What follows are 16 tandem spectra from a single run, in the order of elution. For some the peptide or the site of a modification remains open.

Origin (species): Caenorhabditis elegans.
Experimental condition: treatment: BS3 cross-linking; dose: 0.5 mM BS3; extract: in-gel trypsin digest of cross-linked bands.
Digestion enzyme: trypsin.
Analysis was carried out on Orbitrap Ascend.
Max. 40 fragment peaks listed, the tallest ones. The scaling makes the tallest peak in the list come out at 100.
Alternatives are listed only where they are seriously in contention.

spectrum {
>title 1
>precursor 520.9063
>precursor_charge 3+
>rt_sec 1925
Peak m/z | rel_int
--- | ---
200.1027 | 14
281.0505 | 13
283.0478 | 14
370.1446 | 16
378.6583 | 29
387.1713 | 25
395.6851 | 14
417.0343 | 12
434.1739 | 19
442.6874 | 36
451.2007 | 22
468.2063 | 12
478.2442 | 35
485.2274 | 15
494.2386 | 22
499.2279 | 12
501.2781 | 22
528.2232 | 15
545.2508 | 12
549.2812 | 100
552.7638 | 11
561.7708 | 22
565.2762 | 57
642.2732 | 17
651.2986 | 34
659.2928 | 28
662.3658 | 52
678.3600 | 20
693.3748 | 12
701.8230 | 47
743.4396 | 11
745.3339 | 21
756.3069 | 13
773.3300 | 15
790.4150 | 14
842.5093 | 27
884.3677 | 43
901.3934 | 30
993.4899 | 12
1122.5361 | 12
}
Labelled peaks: nothing assigned
Call: no confident match

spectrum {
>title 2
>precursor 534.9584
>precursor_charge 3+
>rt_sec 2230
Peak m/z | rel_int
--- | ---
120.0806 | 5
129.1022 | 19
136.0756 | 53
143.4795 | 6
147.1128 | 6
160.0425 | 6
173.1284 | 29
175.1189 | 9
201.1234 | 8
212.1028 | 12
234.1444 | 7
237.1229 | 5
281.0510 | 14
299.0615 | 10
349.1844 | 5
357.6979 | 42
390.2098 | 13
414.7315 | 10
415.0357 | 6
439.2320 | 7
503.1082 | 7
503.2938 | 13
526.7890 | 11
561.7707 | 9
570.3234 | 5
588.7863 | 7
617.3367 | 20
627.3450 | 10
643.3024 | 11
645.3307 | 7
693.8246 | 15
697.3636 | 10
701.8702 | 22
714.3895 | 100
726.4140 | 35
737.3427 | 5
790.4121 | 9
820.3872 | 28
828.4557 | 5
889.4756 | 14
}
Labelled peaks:
ion	m/z
y6	714.3895
immonium Y	136.0756
y6^2+	357.6979
b6	726.4140
IS-CO internal	173.1284
y5	617.3367
b7	889.4756
y3	390.2098
y4	503.2938
PN internal	212.1028
y6-NH3	697.3636
b5	627.3450
y1	175.1189
IS internal	201.1234
y7^2+	439.2320
y6-NH3^2+	349.1844
Call: VK(cam)NLDVYPNISQR, very low or (cam)-VKNLDVYPNISQR, very low or VKNLD(cam)VYPNISQR, very low
These differ only in where the modification sits.

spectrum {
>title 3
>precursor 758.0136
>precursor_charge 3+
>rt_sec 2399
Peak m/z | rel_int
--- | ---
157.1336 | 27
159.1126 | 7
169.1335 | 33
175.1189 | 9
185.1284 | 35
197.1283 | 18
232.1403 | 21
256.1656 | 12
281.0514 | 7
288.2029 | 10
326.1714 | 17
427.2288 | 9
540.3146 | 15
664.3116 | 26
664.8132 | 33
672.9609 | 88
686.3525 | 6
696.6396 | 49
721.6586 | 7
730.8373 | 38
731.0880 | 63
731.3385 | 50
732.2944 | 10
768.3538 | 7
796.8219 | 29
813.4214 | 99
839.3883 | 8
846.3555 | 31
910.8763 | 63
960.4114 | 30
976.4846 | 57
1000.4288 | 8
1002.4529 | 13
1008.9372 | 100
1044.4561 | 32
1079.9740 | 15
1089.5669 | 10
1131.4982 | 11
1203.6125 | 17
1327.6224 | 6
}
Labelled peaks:
ion	m/z
y17^2+	1008.9372
y17^3+	672.9609
y15^2+	910.8763
y18^3+	696.6396
b2	185.1284
y18^2+	1044.4561
y14^2+	846.3555
y16^2+	960.4114
y13^2+	796.8219
a2	157.1336
y2	232.1403
PVE internal	326.1714
y19^2+	1079.9740
b3	256.1656
y12^2+	732.2944
y1	175.1189
Call: LAAPVEVEEMEGD(cam)NNRNDGR, very low or LAAPVEVEEMEGDNNRND(cam)GR, very low
These differ only in where the modification sits.

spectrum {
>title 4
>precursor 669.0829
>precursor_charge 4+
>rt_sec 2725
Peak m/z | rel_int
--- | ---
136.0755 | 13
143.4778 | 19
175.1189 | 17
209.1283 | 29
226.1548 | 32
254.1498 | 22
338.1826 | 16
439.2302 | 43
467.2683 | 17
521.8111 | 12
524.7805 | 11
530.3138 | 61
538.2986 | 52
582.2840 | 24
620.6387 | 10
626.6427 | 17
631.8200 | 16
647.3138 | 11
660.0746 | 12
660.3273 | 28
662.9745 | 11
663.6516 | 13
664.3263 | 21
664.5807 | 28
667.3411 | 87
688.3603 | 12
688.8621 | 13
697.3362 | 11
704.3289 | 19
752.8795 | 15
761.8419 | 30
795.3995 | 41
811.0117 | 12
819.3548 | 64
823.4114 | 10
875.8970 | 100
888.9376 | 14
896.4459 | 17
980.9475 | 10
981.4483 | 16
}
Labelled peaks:
ion	m/z
y5	667.3411
y4	538.2986
y3	439.2302
y6	795.3995
precursor-H2O^4+	664.5807
y7	896.4459
y1	175.1189
y2	338.1826
immonium Y	136.0755
b11^2+	688.8621
y12-NH3^2+	697.3362
b14-H2O^2+	823.4114
Call: (carb)-SKKYELDQEVIEASNTQEVTYR, very low

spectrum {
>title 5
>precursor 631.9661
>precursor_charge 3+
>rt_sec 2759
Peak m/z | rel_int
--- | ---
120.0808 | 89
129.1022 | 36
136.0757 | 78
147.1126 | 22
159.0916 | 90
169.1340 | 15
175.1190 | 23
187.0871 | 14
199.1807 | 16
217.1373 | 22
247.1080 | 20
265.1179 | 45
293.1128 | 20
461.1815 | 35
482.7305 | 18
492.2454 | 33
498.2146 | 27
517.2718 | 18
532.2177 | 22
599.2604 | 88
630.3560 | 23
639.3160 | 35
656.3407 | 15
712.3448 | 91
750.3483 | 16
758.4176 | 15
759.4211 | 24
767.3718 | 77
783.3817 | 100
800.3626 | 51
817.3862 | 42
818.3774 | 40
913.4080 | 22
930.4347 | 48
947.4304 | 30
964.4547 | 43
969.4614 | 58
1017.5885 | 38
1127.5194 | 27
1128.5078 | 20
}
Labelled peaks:
ion	m/z
immonium F	120.0808
immonium Y	136.0757
b6	767.3718
y7-NH3	800.3626
b7	930.4347
YE-CO internal	265.1179
y8	964.4547
y7	817.3862
y1-H2O	129.1022
b5	639.3160
b4	492.2454
y8-NH3	947.4304
y9	1127.5194
y1	147.1126
b7-NH3	913.4080
YE internal	293.1128
y8^2+	482.7305
b6-NH3	750.3483
Call: KYEAFQYFQT(-h2o)C(cam)EAVK, very low or KYEAFQYFQTC(cam)E(-h2o)AVK, very low
These differ only in where the modification sits.

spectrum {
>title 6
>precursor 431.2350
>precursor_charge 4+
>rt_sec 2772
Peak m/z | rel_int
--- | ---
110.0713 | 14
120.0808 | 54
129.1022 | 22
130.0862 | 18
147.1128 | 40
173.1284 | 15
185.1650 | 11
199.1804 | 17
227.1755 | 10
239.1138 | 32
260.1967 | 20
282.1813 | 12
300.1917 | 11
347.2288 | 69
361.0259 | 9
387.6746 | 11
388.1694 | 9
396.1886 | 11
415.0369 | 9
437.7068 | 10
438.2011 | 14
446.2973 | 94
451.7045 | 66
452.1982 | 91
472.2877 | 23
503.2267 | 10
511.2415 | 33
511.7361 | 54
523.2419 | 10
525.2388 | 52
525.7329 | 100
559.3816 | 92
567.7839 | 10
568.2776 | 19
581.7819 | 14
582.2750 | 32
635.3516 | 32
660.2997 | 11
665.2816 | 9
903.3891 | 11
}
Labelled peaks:
ion	m/z
y4	446.2973
y5	559.3816
y3	347.2288
b7^2+	451.7045
immonium F	120.0808
b8^2+	525.2388
y1	147.1128
b2	239.1138
y1-H2O	129.1022
y2	260.1967
y1-NH3	130.0862
II-CO internal	199.1804
immonium H	110.0713
b9^2+	581.7819
IVS-H2O internal	282.1813
b5	660.2997
IVS internal	300.1917
b6^2+	387.6746
II internal	227.1755
b4	523.2419
Call: THFHHNQFIIVSLK with an M+1 precursor, very low or THFHHN(deam)QFIIVSLK, very low or THFHHNQ(deam)FIIVSLK, very low

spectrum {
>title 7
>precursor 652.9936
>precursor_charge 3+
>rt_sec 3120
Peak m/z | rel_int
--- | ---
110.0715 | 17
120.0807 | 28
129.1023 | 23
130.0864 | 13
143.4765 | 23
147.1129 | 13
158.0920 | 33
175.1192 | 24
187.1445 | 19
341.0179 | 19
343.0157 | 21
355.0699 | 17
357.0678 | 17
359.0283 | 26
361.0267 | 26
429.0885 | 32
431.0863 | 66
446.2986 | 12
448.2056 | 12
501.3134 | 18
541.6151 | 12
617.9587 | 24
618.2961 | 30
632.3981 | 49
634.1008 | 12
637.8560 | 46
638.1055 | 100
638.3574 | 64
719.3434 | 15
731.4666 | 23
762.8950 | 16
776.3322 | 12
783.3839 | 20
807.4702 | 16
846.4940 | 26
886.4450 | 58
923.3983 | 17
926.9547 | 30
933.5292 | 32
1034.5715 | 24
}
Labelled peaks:
ion	m/z
y15^2+	886.4450
y6	632.3981
a2	158.0920
y9	933.5292
immonium F	120.0807
y8	846.4940
y10	1034.5715
y7	731.4666
y1-H2O	129.1023
b7	923.3983
y1	147.1129
y1-NH3	130.0864
b6	776.3322
y4	446.2986
Call: NADD(cam)RFFTSDVSVSLVK, very low or NAD(cam)DRFFTSDVSVSLVK, very low or (cam)-NADDRFFTSDVSVSLVK, very low
These differ only in where the modification sits.

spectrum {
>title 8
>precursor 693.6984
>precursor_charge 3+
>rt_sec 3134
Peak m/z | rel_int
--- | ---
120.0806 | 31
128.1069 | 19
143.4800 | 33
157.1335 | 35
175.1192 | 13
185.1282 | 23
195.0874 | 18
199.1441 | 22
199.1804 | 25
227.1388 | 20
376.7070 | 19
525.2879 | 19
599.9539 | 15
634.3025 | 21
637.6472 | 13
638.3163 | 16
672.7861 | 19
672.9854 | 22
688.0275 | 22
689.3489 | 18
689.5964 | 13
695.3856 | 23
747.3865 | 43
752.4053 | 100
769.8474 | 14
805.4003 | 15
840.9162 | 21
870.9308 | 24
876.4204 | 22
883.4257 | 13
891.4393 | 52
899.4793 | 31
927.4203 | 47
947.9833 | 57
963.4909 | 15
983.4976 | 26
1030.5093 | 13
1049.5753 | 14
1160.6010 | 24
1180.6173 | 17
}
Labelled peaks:
ion	m/z
y6	752.4053
y16^2+	947.9833
y15^2+	891.4393
a2	157.1335
y7	899.4793
immonium F	120.0806
y17^2+	983.4976
b2	185.1282
precursor-NH3^3+	688.0275
y14^2+	840.9162
b10^2+	525.2879
y6^2+	376.7070
b11	1180.6173
y5-NH3	638.3163
y13^2+	805.4003
b10	1049.5753
y8	1030.5093
Call: LALTASHINQMFPNIH(cam)SK, very low

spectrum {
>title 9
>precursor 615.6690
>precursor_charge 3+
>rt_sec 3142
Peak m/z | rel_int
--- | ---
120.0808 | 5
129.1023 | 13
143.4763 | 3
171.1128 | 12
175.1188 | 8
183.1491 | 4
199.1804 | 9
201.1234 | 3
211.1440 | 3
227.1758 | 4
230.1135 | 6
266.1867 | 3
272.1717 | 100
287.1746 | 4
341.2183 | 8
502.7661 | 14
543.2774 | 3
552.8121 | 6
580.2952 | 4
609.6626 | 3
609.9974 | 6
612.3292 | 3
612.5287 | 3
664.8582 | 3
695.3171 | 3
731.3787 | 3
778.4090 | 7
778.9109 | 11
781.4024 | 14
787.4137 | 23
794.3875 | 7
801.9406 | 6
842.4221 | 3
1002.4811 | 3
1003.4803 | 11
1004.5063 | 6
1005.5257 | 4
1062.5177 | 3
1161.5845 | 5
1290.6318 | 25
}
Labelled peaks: nothing assigned
Call: no confident match

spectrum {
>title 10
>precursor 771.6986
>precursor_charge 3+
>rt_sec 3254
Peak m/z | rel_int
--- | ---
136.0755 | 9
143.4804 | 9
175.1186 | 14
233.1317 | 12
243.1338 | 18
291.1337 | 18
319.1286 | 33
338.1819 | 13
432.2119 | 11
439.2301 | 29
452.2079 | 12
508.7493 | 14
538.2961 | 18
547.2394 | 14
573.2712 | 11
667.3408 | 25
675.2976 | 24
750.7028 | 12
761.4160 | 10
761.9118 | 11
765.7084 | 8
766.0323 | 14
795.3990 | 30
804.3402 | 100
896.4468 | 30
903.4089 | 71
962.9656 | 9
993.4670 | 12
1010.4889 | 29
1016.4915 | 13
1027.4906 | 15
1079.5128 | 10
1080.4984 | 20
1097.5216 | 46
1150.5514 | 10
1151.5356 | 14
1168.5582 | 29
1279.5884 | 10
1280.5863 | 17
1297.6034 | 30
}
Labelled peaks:
ion	m/z
b6	804.3402
b7	903.4089
y9	1097.5216
b2	319.1286
y11	1297.6034
y7	896.4468
y6	795.3990
y3	439.2301
y10	1168.5582
y8	1010.4889
y5	667.3408
b5	675.2976
y9-NH3	1080.4984
a2	291.1337
y4	538.2961
EL internal	243.1338
y10-NH3	1151.5356
precursor-NH3^3+	766.0323
b4	547.2394
y1	175.1186
y2	338.1819
b8	1016.4915
y8-NH3	993.4670
b3	432.2119
y9-H2O	1079.5128
y11-H2O	1279.5884
y10-H2O	1150.5514
immonium Y	136.0755
Call: (+26)-YELDQEVIEASNTQEVTYR, high
Modifications: an acetaldehyde adduct on the N-terminus
Precursor error: -3.0 ppm

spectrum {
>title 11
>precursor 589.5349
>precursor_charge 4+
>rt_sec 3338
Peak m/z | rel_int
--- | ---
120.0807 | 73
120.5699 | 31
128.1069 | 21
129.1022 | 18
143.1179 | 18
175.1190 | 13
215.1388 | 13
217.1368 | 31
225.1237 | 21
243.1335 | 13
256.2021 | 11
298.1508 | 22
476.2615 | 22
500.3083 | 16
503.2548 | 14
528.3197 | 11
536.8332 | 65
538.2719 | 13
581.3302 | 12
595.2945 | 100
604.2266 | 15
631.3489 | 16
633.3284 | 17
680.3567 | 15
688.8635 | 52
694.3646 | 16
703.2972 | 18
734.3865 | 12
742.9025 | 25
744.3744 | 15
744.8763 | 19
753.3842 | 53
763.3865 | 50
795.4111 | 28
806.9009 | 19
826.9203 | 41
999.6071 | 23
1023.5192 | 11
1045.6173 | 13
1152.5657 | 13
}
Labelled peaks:
ion	m/z
immonium F	120.0807
y12^2+	753.3842
y11^2+	688.8635
y13^2+	826.9203
a2	217.1368
y12-NH3^2+	744.8763
b6	703.2972
y1-H2O	129.1022
y10^2+	631.3489
y12-H2O^2+	744.3744
b5	604.2266
y11-NH3^2+	680.3567
y5	734.3865
Call: MLEDDVFEDTANKIC(cam)K(cam)LEK, very low or MLEDDVFEDTANKIC(cam)KLE(cam)K, very low
These differ only in where the modification sits.

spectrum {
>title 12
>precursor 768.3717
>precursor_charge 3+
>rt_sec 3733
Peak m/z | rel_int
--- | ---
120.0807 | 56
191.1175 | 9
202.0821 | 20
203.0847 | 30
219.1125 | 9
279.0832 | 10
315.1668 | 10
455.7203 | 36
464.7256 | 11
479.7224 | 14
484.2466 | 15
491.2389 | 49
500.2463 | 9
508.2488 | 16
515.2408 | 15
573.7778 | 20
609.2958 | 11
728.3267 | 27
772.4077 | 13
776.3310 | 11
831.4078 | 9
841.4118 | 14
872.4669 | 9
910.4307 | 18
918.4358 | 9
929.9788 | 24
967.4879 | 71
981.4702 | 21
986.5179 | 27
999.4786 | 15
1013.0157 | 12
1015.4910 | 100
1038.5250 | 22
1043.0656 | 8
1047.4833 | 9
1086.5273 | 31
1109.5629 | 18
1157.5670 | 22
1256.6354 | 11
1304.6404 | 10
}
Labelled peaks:
ion	m/z
y9	1015.4910
immonium F	120.0807
y10	1086.5273
y11	1157.5670
y9^2+	508.2488
y20^2+	1013.0157
b7	776.3310
y12	1256.6354
b2	279.0832
b10	1047.4833
y8	918.4358
y7	831.4078
Call: MM(ox)PLSAEISAVAAPSFFSAMTK, very low or M(ox)MPLSAEISAVAAPSFFSAMTK, very low
These differ only in where the modification sits.

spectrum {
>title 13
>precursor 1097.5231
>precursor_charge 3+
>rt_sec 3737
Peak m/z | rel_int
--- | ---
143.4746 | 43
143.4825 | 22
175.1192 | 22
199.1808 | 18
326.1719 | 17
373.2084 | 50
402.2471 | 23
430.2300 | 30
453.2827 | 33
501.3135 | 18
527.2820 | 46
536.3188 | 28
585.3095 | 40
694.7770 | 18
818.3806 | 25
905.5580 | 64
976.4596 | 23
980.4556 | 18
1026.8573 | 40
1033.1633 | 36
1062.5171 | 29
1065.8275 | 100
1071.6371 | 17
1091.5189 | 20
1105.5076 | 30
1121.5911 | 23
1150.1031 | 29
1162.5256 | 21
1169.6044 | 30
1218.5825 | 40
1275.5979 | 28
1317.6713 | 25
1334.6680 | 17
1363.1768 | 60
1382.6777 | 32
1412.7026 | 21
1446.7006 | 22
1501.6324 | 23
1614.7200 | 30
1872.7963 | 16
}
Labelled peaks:
ion	m/z
y3	373.2084
y10	1218.5825
y9	1105.5076
y22^2+	1275.5979
y6	818.3806
y8	976.4596
y12	1446.7006
precursor-H2O^3+	1091.5189
b17^2+	980.4556
Call: (ac)-IIDDLENKTM(ox)ADNAELDIIESAWMQPEK, very low

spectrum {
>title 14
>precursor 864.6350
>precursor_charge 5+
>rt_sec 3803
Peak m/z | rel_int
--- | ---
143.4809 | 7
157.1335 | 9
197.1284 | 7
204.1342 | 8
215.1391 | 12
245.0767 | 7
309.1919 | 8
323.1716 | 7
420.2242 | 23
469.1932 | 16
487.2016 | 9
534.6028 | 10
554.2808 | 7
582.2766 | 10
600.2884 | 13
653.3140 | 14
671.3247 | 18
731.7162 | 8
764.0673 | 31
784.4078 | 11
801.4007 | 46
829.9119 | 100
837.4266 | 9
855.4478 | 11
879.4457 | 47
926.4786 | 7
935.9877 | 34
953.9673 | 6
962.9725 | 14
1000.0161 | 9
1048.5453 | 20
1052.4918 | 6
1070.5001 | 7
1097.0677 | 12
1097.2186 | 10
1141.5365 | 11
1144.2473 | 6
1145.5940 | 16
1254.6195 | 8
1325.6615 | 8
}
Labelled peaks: nothing assigned
Call: unassigned

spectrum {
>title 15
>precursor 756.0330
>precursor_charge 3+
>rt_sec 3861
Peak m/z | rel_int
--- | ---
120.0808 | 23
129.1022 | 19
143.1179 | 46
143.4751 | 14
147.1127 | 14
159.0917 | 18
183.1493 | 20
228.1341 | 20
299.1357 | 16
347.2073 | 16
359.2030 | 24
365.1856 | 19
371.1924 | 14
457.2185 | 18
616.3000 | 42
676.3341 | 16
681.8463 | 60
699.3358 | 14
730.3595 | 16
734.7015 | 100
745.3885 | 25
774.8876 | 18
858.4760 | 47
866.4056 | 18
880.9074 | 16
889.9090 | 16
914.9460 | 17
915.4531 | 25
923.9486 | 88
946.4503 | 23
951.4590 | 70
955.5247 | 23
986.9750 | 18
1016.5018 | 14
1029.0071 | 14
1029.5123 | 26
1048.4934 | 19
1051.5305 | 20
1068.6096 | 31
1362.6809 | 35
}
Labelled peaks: nothing assigned
Call: unassigned

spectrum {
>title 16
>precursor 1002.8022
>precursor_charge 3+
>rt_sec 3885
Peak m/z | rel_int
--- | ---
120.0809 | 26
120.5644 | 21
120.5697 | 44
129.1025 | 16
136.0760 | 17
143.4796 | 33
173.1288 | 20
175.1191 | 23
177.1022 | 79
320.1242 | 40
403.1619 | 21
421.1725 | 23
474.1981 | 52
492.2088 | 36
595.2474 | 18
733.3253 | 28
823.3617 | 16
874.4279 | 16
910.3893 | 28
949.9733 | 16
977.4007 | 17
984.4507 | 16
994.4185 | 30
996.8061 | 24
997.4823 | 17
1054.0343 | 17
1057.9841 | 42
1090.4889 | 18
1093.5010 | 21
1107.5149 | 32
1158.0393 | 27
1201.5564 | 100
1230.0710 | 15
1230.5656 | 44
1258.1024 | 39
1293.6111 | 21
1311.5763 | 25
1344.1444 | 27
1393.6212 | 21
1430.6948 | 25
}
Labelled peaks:
ion	m/z
y20^2+	1201.5564
a1	177.1022
b4-H2O	474.1981
y10	1230.5656
y17^2+	1057.9841
b2	320.1242
y21^2+	1258.1024
b4	492.2088
y18^2+	1107.5149
y8	994.4185
y19^2+	1158.0393
y23^2+	1344.1444
immonium F	120.0809
precursor-H2O^3+	996.8061
b3	421.1725
y1	175.1191
b3-H2O	403.1619
y11	1393.6212
y9	1093.5010
y22^2+	1293.6111
immonium Y	136.0760
y8-NH3	977.4007
y16^2+	984.4507
b8-H2O	874.4279
Call: (cam)-FDTAISTVFFAQLDYHVVQTSDEC(cam)R, low or FD(cam)TAISTVFFAQLDYHVVQTSDEC(cam)R, very low
These differ only in where the modification sits.